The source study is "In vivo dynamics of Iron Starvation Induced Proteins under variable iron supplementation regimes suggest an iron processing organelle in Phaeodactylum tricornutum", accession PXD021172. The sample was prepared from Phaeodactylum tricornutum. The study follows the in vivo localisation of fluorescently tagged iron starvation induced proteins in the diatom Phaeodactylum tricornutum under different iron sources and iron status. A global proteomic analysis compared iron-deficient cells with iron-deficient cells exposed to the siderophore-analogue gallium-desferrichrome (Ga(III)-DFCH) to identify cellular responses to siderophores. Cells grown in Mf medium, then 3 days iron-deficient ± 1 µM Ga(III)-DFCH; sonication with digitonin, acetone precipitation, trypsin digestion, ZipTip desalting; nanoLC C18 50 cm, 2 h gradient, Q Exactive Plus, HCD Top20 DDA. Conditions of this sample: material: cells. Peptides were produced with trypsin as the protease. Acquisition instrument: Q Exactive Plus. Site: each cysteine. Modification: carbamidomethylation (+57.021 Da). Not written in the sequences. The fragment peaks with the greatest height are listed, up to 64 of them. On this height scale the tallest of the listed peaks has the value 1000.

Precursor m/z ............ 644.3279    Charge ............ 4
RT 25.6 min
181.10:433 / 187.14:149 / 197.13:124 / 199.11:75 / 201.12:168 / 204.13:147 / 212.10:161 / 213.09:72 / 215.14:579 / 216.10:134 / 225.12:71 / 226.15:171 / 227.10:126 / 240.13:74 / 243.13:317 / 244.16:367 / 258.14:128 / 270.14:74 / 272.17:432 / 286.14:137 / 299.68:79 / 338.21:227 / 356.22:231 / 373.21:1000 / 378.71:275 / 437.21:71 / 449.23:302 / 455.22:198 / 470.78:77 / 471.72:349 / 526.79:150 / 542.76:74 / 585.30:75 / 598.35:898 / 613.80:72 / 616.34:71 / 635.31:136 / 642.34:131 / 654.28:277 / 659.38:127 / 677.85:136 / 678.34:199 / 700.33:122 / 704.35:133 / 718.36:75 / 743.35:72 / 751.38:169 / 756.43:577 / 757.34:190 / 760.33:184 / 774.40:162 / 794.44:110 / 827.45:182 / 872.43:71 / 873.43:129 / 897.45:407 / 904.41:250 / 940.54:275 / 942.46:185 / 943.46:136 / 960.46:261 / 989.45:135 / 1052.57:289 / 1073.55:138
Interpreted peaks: [(258.14, "y2-18"), (299.68, "y5^2+"), (373.21, "y3"), (437.21, "b8^2+"), (455.22, "int. PNKD"), (471.72, "b9-18^2+"), (526.79, "y9^2+"), (598.35, "y5"), (677.85, "y13^2+"), (751.38, "y14^2+"), (760.33, "b7"), (873.43, "b8"), (960.46, "b9"), (1052.57, "y9")]
Top hit: M(+15.99)SNRPGTLSLFGSGTPNKDPKPEK (prob. 0.90)
Bonds covered: 8 of 23